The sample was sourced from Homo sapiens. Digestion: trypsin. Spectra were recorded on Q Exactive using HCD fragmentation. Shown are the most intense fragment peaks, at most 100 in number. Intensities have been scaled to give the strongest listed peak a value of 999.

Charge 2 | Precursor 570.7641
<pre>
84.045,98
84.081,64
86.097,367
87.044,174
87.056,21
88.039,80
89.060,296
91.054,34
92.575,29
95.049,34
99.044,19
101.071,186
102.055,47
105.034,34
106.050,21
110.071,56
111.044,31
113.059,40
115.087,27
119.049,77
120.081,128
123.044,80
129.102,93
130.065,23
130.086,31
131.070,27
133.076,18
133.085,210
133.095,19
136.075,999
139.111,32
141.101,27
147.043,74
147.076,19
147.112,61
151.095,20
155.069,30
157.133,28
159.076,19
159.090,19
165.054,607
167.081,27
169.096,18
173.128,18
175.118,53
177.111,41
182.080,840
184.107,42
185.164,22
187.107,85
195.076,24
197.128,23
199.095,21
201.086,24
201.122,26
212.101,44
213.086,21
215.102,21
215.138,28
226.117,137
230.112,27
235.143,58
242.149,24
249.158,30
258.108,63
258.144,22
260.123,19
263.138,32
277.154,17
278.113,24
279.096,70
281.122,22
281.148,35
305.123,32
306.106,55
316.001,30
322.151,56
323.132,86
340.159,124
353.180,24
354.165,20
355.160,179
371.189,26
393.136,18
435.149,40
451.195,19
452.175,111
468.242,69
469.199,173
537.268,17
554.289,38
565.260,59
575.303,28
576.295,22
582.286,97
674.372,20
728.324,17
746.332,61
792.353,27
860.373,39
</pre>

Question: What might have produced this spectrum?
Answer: NPQELYDVY (confidence 0.99)

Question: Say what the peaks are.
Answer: 136.08 (immonium Y); 182.08 (y1); 86.10 (immonium L/I); 101.07 (immonium Q); 355.16 (internal PQE); 469.20 (b4); 226.12 (internal PQ); 340.16 (b3); 452.18 (b4-NH3); 84.05 (immonium E-H2O); 582.29 (b5); 323.13 (b3-NH3); 187.11 (internal DV-CO); 88.04 (immonium D); 279.10 (internal YD); 468.24 (internal PQEL); 258.11 (internal QE); 746.33 (internal PQELYD); 565.26 (b5-NH3); 322.15 (b3-H2O); 102.06 (immonium E); 212.10 (b2); 184.11 (a2); 860.37 (b7); 554.29 (a5); 281.15 (y2); 263.14 (y2-H2O); 249.16 (internal LY-CO); 230.11 (internal QE-CO); 371.19 (internal QEL); 195.08 (b2-NH3); 353.18 (internal QEL-H2O); 87.06 (a1); 215.10 (internal DV); 451.20 (b4-H2O); 728.32 (b6-NH3); 277.15 (internal LY)

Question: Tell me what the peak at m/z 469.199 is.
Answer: m/z 469.199 is due to b4, that is, the first 4 residues (NPQE), charge 1+.

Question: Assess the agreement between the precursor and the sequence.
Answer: The calculated m/z is 570.7640, so the error is +0.1 ppm.

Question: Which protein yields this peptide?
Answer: Neurocan core protein (NCAN, O14594), residues 244 to 252.

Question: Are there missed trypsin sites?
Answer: None present.